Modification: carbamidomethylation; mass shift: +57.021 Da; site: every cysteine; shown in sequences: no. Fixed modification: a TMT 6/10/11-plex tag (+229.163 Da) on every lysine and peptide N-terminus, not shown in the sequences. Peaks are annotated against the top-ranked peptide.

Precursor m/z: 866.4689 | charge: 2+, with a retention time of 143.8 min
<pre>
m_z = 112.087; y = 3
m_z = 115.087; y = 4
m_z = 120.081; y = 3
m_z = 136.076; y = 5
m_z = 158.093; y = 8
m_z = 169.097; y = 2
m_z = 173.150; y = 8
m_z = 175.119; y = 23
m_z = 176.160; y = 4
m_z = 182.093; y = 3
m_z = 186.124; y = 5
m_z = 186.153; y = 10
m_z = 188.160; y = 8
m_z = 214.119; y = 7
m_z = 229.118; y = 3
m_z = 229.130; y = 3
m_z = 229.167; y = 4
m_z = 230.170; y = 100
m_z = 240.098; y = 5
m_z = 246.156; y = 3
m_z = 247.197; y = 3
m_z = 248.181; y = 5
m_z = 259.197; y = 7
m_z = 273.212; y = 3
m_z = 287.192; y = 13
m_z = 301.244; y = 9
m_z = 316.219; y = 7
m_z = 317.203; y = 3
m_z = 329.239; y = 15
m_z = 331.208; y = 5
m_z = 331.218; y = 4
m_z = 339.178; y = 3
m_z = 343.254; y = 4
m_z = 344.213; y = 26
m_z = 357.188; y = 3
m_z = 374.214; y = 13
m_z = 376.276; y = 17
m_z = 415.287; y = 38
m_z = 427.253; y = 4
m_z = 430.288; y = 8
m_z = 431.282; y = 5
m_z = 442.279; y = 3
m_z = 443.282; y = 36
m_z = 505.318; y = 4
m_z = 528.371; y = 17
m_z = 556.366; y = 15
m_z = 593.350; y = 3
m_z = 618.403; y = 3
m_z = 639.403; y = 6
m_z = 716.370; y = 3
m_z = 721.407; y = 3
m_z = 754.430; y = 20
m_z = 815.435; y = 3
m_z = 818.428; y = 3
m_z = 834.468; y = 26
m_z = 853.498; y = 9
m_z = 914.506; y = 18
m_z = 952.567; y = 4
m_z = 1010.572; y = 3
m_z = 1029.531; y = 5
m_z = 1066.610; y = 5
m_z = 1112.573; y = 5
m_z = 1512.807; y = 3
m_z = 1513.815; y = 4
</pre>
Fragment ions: Imm-R-NH3 = 112.087, y(1)-NH3 = 158.093, y(1) = 175.119, y(2)-NH3 = 229.130, intact tag = 230.170, y(2) = 246.156, a(1) = 259.197, b(1) = 287.192, a(2) = 316.219, b(2) = 344.213, y(3)-NH3 = 357.188, y(3) = 374.214, a(3) = 415.287, b(3) = 443.282, a(4) = 528.371, b(4) = 556.366, b(5)-CH4SO = 639.403, y(6) = 716.370, b(6)-CH4SO = 754.430, y(7) = 815.435, b(6) = 818.428, p-CH4SO 2+ = 834.468, b(7)-CH4SO = 853.498, y(8) = 914.506, b(8)-CH4SO = 952.567, y(9) = 1029.531, b(9)-CH4SO = 1066.610, y(10)-CH4SO = 1112.573
Best candidate: GGVIM[Oxidation]DVVNVEQAR [confident, 99%]
Molecular formula: C70[13C]4H127N20[15N]O24S
Calculated mass: 1730.9188 Da
Mass error: +2.6 ppm
Matched intensity: 70%
Organism: Emiliania huxleyi
Measured neutral mass: 1730.923 Da
Residues the ladder does not order: N9-E11

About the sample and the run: The sample is from Emiliania huxleyi. Proteolytic enzyme: trypsin. These are HCD spectra acquired on Q Exactive HF.